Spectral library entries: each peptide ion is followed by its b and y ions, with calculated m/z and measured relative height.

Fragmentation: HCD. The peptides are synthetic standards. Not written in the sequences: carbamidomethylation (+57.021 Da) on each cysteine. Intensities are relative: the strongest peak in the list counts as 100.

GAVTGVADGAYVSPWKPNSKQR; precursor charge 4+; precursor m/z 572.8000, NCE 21
129.066 28 b2
228.134 19 b3
329.182 19 b4
386.203 6 b5
409.891 4 y10³⁺
485.272 4 b6
522.291 5 y8²⁺
539.955 7 y14³⁺
556.309 5 b7
570.817 15 y9²⁺
578.297 13 y15³⁺
601.976 37 y16³⁺
614.333 18 y10²⁺
634.999 18 y17³⁺
654.006 58 y18³⁺
663.867 11 y11²⁺
687.689 100 y19³⁺
720.711 47 y20³⁺
745.399 14 y12²⁺
780.918 5 y13²⁺
809.428 10 y14²⁺
866.942 8 y15²⁺
902.460 23 y16²⁺

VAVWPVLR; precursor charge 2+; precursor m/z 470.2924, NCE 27
171.113 37 b2
175.119 3 y1
242.666 6 y4²⁺
270.181 16 b3
288.203 1 y2
335.705 9 y5²⁺
385.240 2 y6²⁺
387.271 2 y3
420.758 1 y7²⁺
456.261 5 b4
484.324 100 y4
553.313 1 b5
652.382 1 b6
670.404 55 y5
769.472 29 y6
840.509 12 y7

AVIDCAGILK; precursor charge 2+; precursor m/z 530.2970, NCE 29
147.113 6 y1
171.113 50 b2
260.197 8 y2
284.197 22 b3
331.189 2 y6²⁺
373.281 3 y3
388.702 1 y7²⁺
399.224 2 b4
430.302 8 y4
445.244 20 y8²⁺
494.778 2 y9²⁺
501.340 8 y5
559.254 1 b5
630.292 10 b6
661.370 32 y6
687.313 1 b7
776.397 85 y7
800.397 1 b8
889.481 100 y8
988.550 1 y9

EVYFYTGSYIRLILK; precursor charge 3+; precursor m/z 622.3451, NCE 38
147.113 71 y1
229.118 53 b2
260.197 49 y2
373.281 6 y3
392.182 6 b3
503.326 8 y8²⁺
531.837 24 y9²⁺
582.361 50 y10²⁺
642.466 20 y5
663.893 53 y11²⁺
737.427 20 y12²⁺
755.550 25 y6
918.614 24 y7
1005.646 25 y8
1062.667 100 y9
1163.715 96 y10
1326.778 38 y11

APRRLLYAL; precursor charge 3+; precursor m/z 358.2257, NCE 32
132.102 71 y1
203.139 9 y2
241.153 41 b4²⁺
297.695 31 b5²⁺
325.198 2 b3
354.237 79 b6²⁺
435.769 100 b7²⁺
471.288 27 b8²⁺
481.299 4 b4
594.383 2 b5
707.468 15 b6
870.531 17 b7

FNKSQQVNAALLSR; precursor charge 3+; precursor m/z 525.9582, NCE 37
175.119 25 y1
244.663 1 y4²⁺
262.119 16 b2
262.151 20 y2
303.156 7 b5²⁺
367.185 4 b6²⁺
375.235 51 y3
390.214 6 b3
416.719 1 b7²⁺
473.741 1 b8²⁺
477.246 6 b4
488.319 76 y4
509.259 3 b9²⁺
559.356 75 y5
605.304 14 b5
630.393 58 y6
657.878 3 y12²⁺
714.900 1 y13²⁺
733.363 19 b6
744.436 100 y7
832.431 4 b7
843.505 16 y8
946.474 1 b8
971.563 3 y9
1099.622 3 y10
1186.654 5 y11

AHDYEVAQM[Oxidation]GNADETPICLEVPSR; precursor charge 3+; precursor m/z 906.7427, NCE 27
175.119 3 y1
209.103 8 b2
262.151 1 y2
324.130 6 b3
359.204 72 y3
393.674 1 b7²⁺
430.718 5 y7²⁺
457.704 2 b8²⁺
458.272 22 y4
487.194 5 b4
487.260 1 y8²⁺
531.221 6 b9²⁺
535.787 53 y9²⁺
559.732 1 b10²⁺
586.311 12 y10²⁺
587.315 22 y5
616.236 17 b5
616.754 4 b11²⁺
652.272 14 b12²⁺
700.399 17 y6
709.786 4 b13²⁺
715.305 32 b6
774.307 5 b14²⁺
786.342 22 b7
824.831 8 b15²⁺
829.396 1 y15²⁺
860.429 34 y7
873.357 3 b16²⁺
902.914 2 y16²⁺
914.400 19 b8
929.899 1 b17²⁺
966.943 1 y17²⁺
973.514 7 y8
1009.915 2 b18²⁺
1061.436 10 b9
1066.457 1 b19²⁺
1070.566 100 y9
1118.457 3 b10
1130.978 4 b20²⁺
1171.614 16 y10
1180.512 1 b21²⁺
1232.500 5 b11
1300.657 9 y11
1303.537 5 b12
1415.683 10 y12
1418.564 3 b13
1486.721 4 y13
1547.607 5 b14
1600.764 1 y14
1648.654 9 b15
1657.785 2 y15
1858.791 1 b17

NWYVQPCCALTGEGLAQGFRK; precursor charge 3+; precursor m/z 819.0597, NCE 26
147.113 9 y1
301.130 25 b2
464.193 32 b3
563.261 6 b4
882.930 100 y16²⁺
946.959 30 y17²⁺
996.493 33 y18²⁺
1062.569 7 y10
1078.025 49 y19²⁺

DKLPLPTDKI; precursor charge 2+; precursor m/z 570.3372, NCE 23
132.102 2 y1
244.129 29 b2
260.197 6 y2
357.213 41 b3
375.224 1 y3
392.234 1 y7²⁺
448.776 3 y8²⁺
454.266 2 b4
476.271 1 y4
504.790 2 b9²⁺
512.824 12 y9²⁺
567.350 15 b5
573.324 21 y5
686.408 2 y6
765.451 4 b7
783.461 100 y7
880.477 6 b8
896.545 27 y8
1008.572 1 b9

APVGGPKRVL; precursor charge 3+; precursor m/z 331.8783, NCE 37
132.102 7 y1
169.097 4 b2
231.170 2 y2
306.713 36 y5²⁺
335.224 26 y6²⁺
363.735 54 y7²⁺
387.271 20 y3
413.269 16 y8²⁺
515.366 33 y4
612.419 21 y5
669.441 18 y6
726.462 100 y7
825.531 29 y8

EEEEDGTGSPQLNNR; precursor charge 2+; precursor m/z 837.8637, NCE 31
175.119 9 y1
259.092 25 b2
289.162 6 y2
388.135 9 b3
403.205 21 y3
516.289 20 y4
741.400 100 y6
828.432 21 y7
885.454 67 y8
986.501 16 y9
1043.523 39 y10
1158.550 34 y11
1287.592 20 y12
1416.635 8 y13